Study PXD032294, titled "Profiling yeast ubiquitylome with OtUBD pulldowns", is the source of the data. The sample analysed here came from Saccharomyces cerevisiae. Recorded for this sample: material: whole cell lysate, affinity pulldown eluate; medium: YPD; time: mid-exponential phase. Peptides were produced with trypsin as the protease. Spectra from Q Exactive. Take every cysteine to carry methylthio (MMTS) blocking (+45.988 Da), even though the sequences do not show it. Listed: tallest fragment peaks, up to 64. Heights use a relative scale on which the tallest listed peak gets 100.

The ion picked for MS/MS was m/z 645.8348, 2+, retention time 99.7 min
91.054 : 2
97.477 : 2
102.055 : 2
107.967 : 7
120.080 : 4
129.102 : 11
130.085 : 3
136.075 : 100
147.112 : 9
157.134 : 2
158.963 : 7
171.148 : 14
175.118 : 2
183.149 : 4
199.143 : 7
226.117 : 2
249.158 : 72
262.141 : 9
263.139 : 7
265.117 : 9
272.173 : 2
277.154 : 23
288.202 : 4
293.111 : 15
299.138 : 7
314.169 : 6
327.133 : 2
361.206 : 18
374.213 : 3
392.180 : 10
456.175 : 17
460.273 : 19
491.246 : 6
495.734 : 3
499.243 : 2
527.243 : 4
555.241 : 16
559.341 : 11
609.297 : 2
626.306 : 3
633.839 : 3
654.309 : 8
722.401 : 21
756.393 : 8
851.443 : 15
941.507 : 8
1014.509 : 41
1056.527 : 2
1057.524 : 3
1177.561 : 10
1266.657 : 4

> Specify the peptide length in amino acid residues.
It contains 10 residues.

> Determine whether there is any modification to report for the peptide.
No, there is none to report.

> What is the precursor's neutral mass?
The value is 1289.655 Da, the product of (m/z − 1.00728) and 2.

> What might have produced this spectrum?
IYYEYVVVDK
ID confidence: 99%

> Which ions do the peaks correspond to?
{"102.055": "immonium E", "129.102": "y1-H2O", "130.085": "y1-NH3", "136.075": "immonium Y", "147.112": "y1", "171.148": "internal VV-CO", "199.143": "internal VV", "249.158": "a2", "262.141": "y2", "263.139": "internal YV", "265.117": "internal YE-CO", "277.154": "b2", "293.111": "internal YE", "299.138": "internal YY-CO", "314.169": "internal VVD", "327.133": "internal YY", "361.206": "y3", "392.180": "internal EYV", "456.175": "internal YYE", "460.273": "y4", "491.246": "internal EYVV", "499.243": "y8-NH3++", "555.241": "internal YEYV", "559.341": "y5", "722.401": "y6", "851.443": "y7", "1014.509": "y8", "1177.561": "y9"}